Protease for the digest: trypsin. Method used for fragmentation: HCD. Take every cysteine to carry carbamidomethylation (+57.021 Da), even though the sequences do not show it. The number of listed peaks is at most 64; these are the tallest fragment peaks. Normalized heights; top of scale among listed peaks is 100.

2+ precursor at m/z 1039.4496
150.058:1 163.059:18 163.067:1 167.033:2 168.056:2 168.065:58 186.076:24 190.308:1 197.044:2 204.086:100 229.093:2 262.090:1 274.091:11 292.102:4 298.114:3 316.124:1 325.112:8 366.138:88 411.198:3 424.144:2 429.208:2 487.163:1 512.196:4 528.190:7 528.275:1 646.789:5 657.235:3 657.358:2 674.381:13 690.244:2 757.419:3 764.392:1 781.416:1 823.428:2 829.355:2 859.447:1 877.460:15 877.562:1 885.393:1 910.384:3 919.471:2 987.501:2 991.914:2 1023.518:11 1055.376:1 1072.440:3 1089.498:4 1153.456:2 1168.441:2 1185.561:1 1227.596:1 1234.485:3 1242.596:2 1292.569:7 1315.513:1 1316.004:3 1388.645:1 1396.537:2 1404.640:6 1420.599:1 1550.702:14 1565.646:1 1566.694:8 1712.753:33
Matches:
1. GGNLSVK plus an N-glycan near 1404 Da; its composition is open (very likely)
Observed mass: 2076.885 Da
Explained peaks:
150.058 1 ?
163.059 18 ?
163.067 1 ?
167.033 2 ?
168.056 2 ?
168.065 58 oxonium HexNAc-2H2O
186.076 24 oxonium HexNAc-H2O
190.308 1 ?
197.044 2 ?
204.086 100 oxonium HexNAc
229.093 2 b3
262.090 1 ?
274.091 11 ?
292.102 4 ?
298.114 3 ?
316.124 1 ?
325.112 8 ?
366.138 88 oxonium HexHexNAc
411.198 3 b5-H2O
424.144 2 ?
429.208 2 b5
487.163 1 ?
512.196 4 oxonium HexHexNAcFuc
528.190 7 oxonium Hex2HexNAc
528.275 1 b6
646.789 5 ?
657.235 3 ?
657.358 2 ?
674.381 13 Y0
690.244 2 ?
757.419 3 ?
764.392 1 ?
781.416 1 ?
823.428 2 ?
829.355 2 ?
859.447 1 ?
877.460 15 Y1
877.562 1 ?
885.393 1 ?
910.384 3 ?
919.471 2 ?
987.501 2 ?
991.914 2 ?
1023.518 11 Y1+Fuc
1055.376 1 ?
1072.440 3 ?
1089.498 4 ?
1153.456 2 ?
1168.441 2 ?
1185.561 1 ?
1227.596 1 ?
1234.485 3 ?
1242.596 2 Y3
1292.569 7 ?
1315.513 1 ?
1316.004 3 ?
1388.645 1 ?
1396.537 2 ?
1404.640 6 Y4
1420.599 1 ?
1550.702 14 ?
1565.646 1 ?
1566.694 8 Y5
1712.753 33 ?